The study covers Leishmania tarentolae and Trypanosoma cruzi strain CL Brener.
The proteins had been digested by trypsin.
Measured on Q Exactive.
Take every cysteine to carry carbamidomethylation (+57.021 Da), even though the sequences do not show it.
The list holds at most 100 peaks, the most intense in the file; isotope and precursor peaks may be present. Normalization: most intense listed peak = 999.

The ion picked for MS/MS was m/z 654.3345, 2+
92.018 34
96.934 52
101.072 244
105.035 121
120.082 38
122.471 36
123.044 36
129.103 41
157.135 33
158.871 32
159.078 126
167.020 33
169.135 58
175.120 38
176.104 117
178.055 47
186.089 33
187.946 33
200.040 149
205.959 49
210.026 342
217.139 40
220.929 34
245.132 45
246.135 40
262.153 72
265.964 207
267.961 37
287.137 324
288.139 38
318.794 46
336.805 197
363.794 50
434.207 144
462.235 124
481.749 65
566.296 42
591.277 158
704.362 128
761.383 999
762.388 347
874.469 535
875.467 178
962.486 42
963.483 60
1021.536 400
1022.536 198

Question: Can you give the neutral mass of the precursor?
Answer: 1306.654 Da. Working: subtract the proton mass 1.00728 from the m/z, then multiply by 2.

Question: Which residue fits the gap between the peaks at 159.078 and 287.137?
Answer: That is a gap of 128.059, so it matches glutamine (Q) (residue mass 128.059).

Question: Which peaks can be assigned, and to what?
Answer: 101.072 = Imm-Q, 120.082 = Imm-F, 159.078 = b2, 175.120 = y1, 186.089 = GQ internal, 262.153 = y2, 287.137 = b3, 288.139 = b3 13C, 434.207 = b4, 462.235 = y4, 566.296 = y10-H2O²⁺, 591.277 = y5, 704.362 = y6, 761.383 = y7, 762.388 = y7 13C, 874.469 = y8, 875.467 = y8 13C, 1021.536 = y9, 1022.536 = y9 13C

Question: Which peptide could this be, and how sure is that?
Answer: TGQFLGLEAESR (near certain, 99%)

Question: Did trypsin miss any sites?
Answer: There are none.

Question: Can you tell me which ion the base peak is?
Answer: m/z 761.383: y7, the last 7 residues (GLEAESR), charge 1+.

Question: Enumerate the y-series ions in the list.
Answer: y1, y2, y4, y5, y6, y7, y8 and y9.